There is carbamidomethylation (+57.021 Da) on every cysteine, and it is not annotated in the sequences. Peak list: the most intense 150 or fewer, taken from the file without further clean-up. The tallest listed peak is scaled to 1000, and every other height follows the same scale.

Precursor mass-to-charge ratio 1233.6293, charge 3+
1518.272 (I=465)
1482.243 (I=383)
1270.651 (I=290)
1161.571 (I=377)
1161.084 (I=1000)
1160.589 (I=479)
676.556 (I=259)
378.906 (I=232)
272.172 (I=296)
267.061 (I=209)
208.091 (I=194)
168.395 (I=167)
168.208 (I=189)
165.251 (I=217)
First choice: YGLLAFASSLDQIGPLTASVEDAALVAEAIMGHDPR [0.60]
Precursor neutral mass: 3697.866 Da
Peaks accounted for:
- y2, 272.172
- y23^2, 1160.589
- y23^2+i, 1161.084
- y29^2, 1482.243

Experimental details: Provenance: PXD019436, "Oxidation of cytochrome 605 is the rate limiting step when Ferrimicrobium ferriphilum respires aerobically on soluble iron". Organism of origin: Ferrimicrobium acidiphilum DSM 19497. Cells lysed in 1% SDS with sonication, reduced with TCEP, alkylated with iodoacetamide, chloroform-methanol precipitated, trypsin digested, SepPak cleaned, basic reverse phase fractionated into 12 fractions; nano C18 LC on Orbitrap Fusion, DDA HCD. Conditions of this sample: strain: DSM 19497; material: cells. The digesting enzyme was trypsin. The measurements used Orbitrap Fusion as the mass spectrometer and HCD for fragmentation.